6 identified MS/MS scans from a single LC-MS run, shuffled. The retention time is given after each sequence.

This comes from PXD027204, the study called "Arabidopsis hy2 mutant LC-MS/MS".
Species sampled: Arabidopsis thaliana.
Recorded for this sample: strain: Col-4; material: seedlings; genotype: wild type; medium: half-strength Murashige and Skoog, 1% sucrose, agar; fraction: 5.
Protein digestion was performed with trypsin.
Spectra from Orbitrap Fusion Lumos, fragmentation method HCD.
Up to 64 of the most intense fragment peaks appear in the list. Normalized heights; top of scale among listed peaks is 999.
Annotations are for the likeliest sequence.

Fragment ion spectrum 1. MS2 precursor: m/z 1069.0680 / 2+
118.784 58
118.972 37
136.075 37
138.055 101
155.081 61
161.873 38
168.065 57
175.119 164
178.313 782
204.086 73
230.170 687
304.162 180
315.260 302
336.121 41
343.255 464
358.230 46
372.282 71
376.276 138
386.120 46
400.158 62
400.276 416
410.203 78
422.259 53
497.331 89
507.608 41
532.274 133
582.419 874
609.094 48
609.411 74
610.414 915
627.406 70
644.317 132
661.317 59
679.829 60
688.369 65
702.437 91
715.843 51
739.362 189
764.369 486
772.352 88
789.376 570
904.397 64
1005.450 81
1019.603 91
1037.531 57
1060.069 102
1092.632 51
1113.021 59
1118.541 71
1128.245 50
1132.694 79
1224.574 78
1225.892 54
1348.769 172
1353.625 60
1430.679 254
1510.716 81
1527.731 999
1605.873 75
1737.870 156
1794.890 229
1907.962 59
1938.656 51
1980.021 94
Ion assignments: {"155.081": "int(GP)", "175.119": "y1", "230.170": "tag ion", "304.162": "y2", "315.260": "a1", "343.255": "b1", "372.282": "a2", "400.276": "b2", "410.203": "int(PPSQ)", "497.331": "b3", "532.274": "y4", "582.419": "a4", "610.414": "b4", "661.317": "y5", "715.843": "y12++", "764.369": "y13++", "772.352": "y6-NH3", "789.376": "y6", "904.397": "y7", "1005.450": "y8", "1019.603": "b8", "1060.069": "precursor-H2O++", "1118.541": "y9", "1132.694": "b9", "1348.769": "b11", "1430.679": "y12", "1510.716": "y13-NH3", "1527.731": "y13", "1605.873": "b13", "1737.870": "y15", "1794.890": "y16"}
Candidate sequences: {"(tmt)-LGPLPPSQLTDQEVEER": "near certain, 99%"}
RT: 73.2 min

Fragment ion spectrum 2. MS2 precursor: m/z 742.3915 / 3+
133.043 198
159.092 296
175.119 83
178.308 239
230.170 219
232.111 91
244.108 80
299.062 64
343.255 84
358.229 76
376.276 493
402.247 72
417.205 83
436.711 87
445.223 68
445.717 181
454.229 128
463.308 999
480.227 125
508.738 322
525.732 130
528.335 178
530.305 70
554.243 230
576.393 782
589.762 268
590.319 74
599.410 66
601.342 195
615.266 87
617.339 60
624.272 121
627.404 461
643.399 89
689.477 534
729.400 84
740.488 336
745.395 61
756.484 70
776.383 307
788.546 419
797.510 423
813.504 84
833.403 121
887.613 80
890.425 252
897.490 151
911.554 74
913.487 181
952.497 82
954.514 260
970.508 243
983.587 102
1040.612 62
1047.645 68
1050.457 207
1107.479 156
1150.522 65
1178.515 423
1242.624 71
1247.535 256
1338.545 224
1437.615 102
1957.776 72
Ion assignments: {"133.043": "immonium C(cam)", "230.170": "tag ion", "343.255": "b1", "376.276": "y1", "463.308": "y2", "576.393": "y3", "590.319": "b3", "689.477": "y4", "776.383": "b5", "788.546": "y5", "833.403": "b6", "887.613": "y6", "890.425": "b7", "1047.645": "y7", "1050.457": "b8", "1107.479": "b9", "1150.522": "a10", "1178.515": "b10", "1338.545": "b11", "1437.615": "b12"}
Candidate sequences: {"(tmt)-LSC(cam)GEGGC(cam)GAC(cam)VVLLSK(tmt)": "near certain, 99%"}
RT: 79.7 min

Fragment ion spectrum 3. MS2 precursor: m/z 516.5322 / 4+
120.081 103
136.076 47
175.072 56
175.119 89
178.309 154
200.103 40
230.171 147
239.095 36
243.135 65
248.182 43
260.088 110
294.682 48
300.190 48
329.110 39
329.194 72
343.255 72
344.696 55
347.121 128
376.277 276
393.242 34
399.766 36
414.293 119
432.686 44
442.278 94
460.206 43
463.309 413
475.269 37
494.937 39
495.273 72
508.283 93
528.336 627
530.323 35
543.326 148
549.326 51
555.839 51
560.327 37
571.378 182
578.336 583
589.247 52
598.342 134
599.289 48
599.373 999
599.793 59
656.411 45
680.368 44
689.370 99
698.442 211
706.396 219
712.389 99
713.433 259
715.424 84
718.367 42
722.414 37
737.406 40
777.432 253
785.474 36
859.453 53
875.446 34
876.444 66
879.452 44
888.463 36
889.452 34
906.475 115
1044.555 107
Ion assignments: {"175.072": "int(SS)", "200.103": "int(AQ)", "230.171": "tag ion", "243.135": "int(LE)", "260.088": "int(SGD)", "343.255": "b1", "344.696": "y4-H2O++", "347.121": "int(SSGD)", "376.277": "y1", "414.293": "b2", "463.309": "y2", "528.336": "b3", "560.327": "y3-H2O", "571.378": "a4", "578.336": "y3", "599.373": "b4", "689.370": "y4-NH3", "698.442": "b5", "706.396": "y4", "777.432": "y5", "785.474": "b6", "888.463": "y6-H2O", "889.452": "y6-NH3", "906.475": "y6", "1044.555": "b9"}
Candidate sequences: {"(tmt)-LANAVSSGDLEAQDSK(tmt)": "near certain, 99%"}
RT: 60.0 min

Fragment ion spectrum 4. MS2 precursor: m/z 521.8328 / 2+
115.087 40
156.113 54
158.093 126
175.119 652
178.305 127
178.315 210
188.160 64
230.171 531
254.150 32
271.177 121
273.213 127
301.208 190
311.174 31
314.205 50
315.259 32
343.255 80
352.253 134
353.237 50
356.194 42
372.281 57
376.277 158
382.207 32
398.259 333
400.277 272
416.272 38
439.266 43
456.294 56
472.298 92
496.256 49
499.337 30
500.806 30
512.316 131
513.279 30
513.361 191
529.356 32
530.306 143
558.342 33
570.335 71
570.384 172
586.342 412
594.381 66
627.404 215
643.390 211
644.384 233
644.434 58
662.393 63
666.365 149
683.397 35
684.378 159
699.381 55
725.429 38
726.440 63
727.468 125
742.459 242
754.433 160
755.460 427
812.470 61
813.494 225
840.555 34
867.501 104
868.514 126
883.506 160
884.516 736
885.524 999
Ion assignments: {"158.093": "y1-NH3", "175.119": "y1", "230.171": "tag ion", "271.177": "y2-NH3", "273.213": "a1", "301.208": "b1", "356.194": "int(LGGQ)", "372.281": "a2", "400.277": "b2", "513.279": "y5-NH3", "513.361": "b3", "530.306": "y5", "570.384": "b4", "627.404": "b5", "643.390": "y6", "725.429": "y7-NH3", "727.468": "a6", "742.459": "y7", "755.460": "b6"}
Candidate sequences: {"(tmt)-AVLGGQIR": "near certain, 99%"}
Probably co-isolated: (tmt)-LENPALR [z=2] - y4 456.294, b2 472.298, y5 570.335, b3 586.342, b4 683.397, y6 699.381, b5 754.433
RT: 35.4 min

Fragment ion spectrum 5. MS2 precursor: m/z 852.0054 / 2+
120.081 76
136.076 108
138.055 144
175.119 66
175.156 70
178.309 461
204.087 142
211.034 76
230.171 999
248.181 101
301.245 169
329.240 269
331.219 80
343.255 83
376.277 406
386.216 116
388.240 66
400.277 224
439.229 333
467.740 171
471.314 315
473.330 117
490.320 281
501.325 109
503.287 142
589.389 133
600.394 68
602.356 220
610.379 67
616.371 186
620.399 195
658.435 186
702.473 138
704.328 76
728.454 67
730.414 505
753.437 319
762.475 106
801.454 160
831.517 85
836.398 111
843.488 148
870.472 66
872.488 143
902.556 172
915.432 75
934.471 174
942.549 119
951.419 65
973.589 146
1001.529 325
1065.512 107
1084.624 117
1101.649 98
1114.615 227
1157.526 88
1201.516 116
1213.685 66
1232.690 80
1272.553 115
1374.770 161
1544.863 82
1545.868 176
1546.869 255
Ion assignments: {"230.171": "tag ion", "301.245": "a1", "329.240": "b1", "376.277": "y1", "400.277": "b2", "471.314": "b3", "490.320": "y2", "589.389": "y3", "602.356": "b4", "702.473": "y4", "730.414": "b5", "801.454": "b6", "831.517": "y5", "843.488": "precursor-NH3++", "872.488": "b7", "902.556": "y6", "973.589": "y7", "1001.529": "b8", "1084.624": "y8-NH3", "1101.649": "y8", "1114.615": "b9", "1213.685": "b10", "1232.690": "y9", "1374.770": "y11"}
Candidate sequences: {"(tmt)-VAAMQAAELVNK(tmt)": "near certain, 99%"}
RT: 75.5 min

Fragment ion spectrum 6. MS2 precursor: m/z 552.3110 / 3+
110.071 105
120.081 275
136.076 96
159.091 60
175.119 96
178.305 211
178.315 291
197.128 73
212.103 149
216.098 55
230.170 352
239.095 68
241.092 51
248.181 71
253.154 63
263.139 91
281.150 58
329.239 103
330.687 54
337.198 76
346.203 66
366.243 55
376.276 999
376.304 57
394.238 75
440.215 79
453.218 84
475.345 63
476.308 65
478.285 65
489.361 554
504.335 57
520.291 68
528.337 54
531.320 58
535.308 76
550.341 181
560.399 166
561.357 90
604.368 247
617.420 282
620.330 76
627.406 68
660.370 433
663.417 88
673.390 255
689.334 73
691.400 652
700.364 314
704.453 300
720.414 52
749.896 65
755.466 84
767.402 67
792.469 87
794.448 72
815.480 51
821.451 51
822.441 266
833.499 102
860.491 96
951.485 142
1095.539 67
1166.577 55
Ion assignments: {"120.081": "immonium F", "216.098": "int(QS)", "230.170": "tag ion", "329.239": "b1", "376.276": "y1", "476.308": "b2", "489.361": "y2", "560.399": "y3", "604.368": "b3", "617.420": "y4", "673.390": "b4-H2O", "691.400": "b4", "704.453": "y5", "794.448": "a5", "815.480": "y6-H2O", "822.441": "b5", "833.499": "y6", "951.485": "b6", "1095.539": "b8", "1166.577": "b9"}
Candidate sequences: {"(tmt)-VFQSMESGALK(tmt)": "very likely, 90%"}
RT: 78.8 min